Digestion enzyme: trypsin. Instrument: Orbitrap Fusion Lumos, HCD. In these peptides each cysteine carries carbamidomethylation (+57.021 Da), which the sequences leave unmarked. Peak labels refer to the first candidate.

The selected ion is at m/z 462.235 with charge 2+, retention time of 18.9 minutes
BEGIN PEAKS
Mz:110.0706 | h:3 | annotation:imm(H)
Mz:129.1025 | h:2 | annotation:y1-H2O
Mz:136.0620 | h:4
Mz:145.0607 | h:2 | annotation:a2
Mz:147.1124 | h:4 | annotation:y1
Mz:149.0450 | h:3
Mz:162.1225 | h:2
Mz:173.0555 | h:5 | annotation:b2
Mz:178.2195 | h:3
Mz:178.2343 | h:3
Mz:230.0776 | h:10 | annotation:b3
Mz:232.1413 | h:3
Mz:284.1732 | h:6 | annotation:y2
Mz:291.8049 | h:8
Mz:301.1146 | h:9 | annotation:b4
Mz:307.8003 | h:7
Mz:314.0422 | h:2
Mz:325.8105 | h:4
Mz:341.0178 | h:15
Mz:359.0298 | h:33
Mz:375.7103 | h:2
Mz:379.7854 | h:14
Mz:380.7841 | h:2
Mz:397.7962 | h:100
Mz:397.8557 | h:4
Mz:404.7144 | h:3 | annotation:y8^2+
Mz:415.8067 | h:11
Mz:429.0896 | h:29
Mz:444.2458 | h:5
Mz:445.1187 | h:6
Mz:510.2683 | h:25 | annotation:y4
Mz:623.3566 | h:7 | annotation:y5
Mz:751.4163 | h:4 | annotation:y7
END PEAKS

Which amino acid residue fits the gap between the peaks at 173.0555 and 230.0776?
The residue mass of glycine (G) is 57.0215, which matches the gap of 57.0221.

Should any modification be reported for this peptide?
The answer is no.

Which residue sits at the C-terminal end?
Lysine, symbol K.

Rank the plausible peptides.
* DGGALPEHK (confidence 0.99)

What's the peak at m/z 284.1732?
For m/z 284.1732, the assignment is y2: the last 2 residues (HK), charge 1+.